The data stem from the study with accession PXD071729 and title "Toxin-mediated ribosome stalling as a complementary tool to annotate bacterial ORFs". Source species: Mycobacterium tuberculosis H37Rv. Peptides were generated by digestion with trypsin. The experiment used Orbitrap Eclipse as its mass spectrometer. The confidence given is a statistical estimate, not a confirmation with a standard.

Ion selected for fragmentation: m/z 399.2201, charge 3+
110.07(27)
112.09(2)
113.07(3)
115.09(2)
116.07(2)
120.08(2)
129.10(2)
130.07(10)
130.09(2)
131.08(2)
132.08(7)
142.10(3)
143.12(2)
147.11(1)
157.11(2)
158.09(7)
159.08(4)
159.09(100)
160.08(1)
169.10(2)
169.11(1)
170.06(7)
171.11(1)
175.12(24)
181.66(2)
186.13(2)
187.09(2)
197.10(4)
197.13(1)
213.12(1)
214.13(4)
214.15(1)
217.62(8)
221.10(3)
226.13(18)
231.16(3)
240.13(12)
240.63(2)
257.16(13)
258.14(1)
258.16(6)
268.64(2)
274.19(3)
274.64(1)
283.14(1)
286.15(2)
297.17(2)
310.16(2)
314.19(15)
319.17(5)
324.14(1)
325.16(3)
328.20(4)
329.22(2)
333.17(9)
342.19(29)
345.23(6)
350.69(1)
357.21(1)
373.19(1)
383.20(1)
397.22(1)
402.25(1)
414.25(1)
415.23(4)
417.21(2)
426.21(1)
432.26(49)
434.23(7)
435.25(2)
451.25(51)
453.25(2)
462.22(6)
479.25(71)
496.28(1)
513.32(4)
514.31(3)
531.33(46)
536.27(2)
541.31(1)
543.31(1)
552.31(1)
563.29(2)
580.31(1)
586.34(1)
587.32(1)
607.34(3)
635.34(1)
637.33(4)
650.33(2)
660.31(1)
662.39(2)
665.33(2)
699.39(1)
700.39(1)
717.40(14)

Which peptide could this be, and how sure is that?
RGQHWVSAVR, probability 99%

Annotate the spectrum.
imm. H 110.07, imm. R-NH3 112.09, int. AV-CO 143.12, y1-H2O 157.11, y1-NH3 158.09, imm. W 159.09, int. AV 171.11, y1 175.12, b2-NH3 197.10, b2 214.13, y2-NH3 257.16, int. WV-CO 258.16, y2 274.19, int. WV 286.15, a3 314.19, int. HW 324.14, b3-NH3 325.16, y3-NH3 328.20, b5(2+) 333.17, b3 342.19, y3 345.23, y6-NH3(2+) 350.69, int. VSAV 357.21, int. WVS 373.19, y4-H2O 414.25, y4-NH3 415.23, b7-H2O(2+) 417.21, b7(2+) 426.21, y4 432.26, a4 451.25, b4-NH3 462.22, b4 479.25, y5-H2O 513.32, y5 531.33, a5 637.33, b5 665.33, y6-NH3 700.39, y6 717.40

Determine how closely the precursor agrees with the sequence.
Referenced to the computed m/z of 399.2196, the error is +1.2 ppm.

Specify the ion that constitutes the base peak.
Peak at m/z 159.09, assigned imm. W: the immonium ion of tryptophan.

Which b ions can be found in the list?
b2, b3, b4, b5 and b7.

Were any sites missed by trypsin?
1 (after R1).